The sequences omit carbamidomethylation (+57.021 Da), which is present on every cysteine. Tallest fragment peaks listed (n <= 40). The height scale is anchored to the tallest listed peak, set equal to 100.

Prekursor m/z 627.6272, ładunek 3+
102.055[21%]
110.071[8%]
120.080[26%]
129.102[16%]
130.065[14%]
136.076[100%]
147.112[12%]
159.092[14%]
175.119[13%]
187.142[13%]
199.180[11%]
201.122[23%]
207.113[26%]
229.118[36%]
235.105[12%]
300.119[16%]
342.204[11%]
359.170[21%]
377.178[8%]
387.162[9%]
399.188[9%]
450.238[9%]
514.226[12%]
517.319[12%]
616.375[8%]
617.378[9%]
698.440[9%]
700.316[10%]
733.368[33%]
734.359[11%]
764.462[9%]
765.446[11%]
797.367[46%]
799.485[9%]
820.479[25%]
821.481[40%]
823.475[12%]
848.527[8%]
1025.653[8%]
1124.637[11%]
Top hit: AYSSWLYNVPWGM[Oxidation]YK
Match confidence: high
Modifications: oxidation on M13 | Molecular formula: C91H121N19O23S | Calculated mass: 1879.8603 Da | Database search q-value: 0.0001 | Measured neutral mass: 1879.860 Da | Residues whose order the peaks leave open: A1-Y2, S3-V9, G12-Y14
What each peak is: 129.102: y1-H2O+, 136.076: imm. Y, 147.112: y1+, 159.092: imm. W, 207.113: a2+, 235.105: b2+, 399.188: y6++, 514.226: y4+, 700.316: y5+, 733.368: y6-CH4SO+, 797.367: y6+

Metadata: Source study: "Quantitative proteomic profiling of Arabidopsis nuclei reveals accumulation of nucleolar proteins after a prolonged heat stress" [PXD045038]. In terms of species, the sample is from Arabidopsis thaliana. Recorded for this sample: strain: Col-0; material: seedling nuclei; time: 15-day-old seedlings; medium: MS medium with 1% sucrose; extract: nuclear protein extract. The sample was digested using trypsin. Data acquired on Q Exactive Plus.